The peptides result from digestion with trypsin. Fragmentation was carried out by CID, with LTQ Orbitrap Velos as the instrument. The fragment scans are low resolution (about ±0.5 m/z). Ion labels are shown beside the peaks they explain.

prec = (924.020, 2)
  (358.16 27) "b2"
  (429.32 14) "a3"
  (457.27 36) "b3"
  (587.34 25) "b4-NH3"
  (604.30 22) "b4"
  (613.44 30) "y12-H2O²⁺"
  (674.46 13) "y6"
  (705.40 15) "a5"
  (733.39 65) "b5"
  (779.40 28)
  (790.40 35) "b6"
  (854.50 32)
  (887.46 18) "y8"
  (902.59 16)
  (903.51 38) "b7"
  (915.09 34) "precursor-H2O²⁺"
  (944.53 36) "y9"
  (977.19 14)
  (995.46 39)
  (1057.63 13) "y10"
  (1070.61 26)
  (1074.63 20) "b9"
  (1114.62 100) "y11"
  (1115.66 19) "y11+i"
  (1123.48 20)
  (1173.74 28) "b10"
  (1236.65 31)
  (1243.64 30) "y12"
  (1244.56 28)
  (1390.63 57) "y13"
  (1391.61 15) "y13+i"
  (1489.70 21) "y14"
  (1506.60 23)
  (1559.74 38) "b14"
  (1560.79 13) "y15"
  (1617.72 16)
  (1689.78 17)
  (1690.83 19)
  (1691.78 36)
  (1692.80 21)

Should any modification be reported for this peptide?
Yes, it bears a TMT 6/10/11-plex tag on the N-terminus.

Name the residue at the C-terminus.
The residue is arginine (R).

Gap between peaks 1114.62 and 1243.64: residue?
Difference 129.02, in line with glutamate (E) (residue mass 129.04).

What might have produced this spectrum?
[TMT6plex]-GAVFEGLGNVASVELR
Estimated confidence: 0.99
Alternatives: none

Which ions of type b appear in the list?
b2, b3, b4, b5, b6, b7, b9, b10 and b14.

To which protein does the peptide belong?
Protein Njmu-R1 (Q9CYI0), residues 101 to 116; it is shared, with other genes numbering 1.

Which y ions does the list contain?
y6, y8, y9, y10, y11, y12, y13, y14 and y15.